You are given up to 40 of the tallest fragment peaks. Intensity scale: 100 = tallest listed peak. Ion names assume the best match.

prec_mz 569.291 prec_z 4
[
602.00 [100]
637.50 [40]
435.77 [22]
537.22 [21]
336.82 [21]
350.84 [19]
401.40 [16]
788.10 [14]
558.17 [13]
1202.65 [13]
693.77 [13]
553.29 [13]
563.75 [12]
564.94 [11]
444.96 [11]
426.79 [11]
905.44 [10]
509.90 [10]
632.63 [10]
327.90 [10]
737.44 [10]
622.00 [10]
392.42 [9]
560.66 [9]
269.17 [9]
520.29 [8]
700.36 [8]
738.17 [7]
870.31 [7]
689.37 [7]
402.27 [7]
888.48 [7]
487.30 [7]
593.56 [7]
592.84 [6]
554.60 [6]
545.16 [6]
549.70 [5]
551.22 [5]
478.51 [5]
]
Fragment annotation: 905.44 = y7, 509.90 = y8(2+), 553.29 = y9(2+), 1202.65 = y10, 602.00 = y10(2+), 637.50 = y11(2+), 693.77 = y12(2+), 737.44 = y13(2+), 788.10 = y14(2+), 537.22 = b4, 700.36 = b5, 350.84 = b5(2+), 401.40 = b6(2+), 444.96 = b7(2+), 592.84 = y10-H2O(2+), 269.17 = b2-NH3 or b4(2+)
Matches:
1) ERHNYTSIAPSLC[Carbamidomethyl]INKTNR (99%)
Modifications: carbamidomethylation on C13 | Molecular formula: C95H156N32O31S | Monoisotopic mass: 2273.1335 Da | Share of listed intensity explained: 58% | Bond coverage: 9 of 18 | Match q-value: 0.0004 | Protein: Uncharacterized protein (B0379.1, Q9XU45) | Location: 70-88 | Species: Caenorhabditis elegans | Neutral mass: 2273.135 Da

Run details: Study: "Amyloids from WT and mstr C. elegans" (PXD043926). Species of origin: Caenorhabditis elegans. Sample details: strain: N2; genotype: wild type; material: whole worms; time: young adult; extract: amyloid enrichment (water-recovered, NaCl-precipitated insoluble fraction). Digestion of the proteins employed trypsin. The peptide ions were fragmented by HCD; the mass spectrometer was Orbitrap Fusion Lumos. Fragment tolerance: 0.5 m/z.